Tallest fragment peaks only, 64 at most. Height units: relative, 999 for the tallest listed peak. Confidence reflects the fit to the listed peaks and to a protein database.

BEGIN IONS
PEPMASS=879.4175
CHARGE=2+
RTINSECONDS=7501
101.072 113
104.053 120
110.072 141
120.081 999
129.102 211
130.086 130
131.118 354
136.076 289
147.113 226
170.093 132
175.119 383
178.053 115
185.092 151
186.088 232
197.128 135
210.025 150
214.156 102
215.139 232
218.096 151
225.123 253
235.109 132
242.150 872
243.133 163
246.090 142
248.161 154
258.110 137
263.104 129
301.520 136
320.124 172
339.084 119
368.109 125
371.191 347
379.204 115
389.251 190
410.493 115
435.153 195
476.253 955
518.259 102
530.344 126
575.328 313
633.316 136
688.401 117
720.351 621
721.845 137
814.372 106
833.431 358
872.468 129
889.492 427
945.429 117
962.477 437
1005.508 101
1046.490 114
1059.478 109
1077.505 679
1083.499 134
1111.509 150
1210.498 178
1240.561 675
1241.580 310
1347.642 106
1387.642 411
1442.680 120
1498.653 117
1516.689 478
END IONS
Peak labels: 101.072 imm Q, 120.081 imm F, 136.076 imm Y, 175.119 y1, 197.128 internal-LT-H2O, 214.156 a2, 215.139 internal-LT, 225.123 b2-NH3, 242.150 b2, 243.133 internal-EI, 258.110 internal-QE, 371.191 b3, 389.251 y3, 518.259 b4, 633.316 y5, 720.351 y6, 814.372 y13-NH3²⁺, 833.431 y7, 962.477 y8, 1059.478 y9-H2O, 1077.505 y9, 1240.561 y10, 1387.642 y11, 1498.653 y12-H2O, 1516.689 y12
Candidates:
1. LQEFYDEISEDLTR, probability 99%
Mods: none
Mass error: +2.8 ppm
Explained intensity: 54%
Observed mass: 1756.820 Da
Order not fixed by the main ion series: L1-Q2, E10-D11, L12-T13

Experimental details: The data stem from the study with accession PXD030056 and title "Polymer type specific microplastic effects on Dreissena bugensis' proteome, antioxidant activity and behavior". The sample material stems from Dreissena rostriformis bugensis. Recorded for this sample: material: digestive gland. Digested with trypsin. The mass spectrometer used for acquisition was Q Exactive HF-X.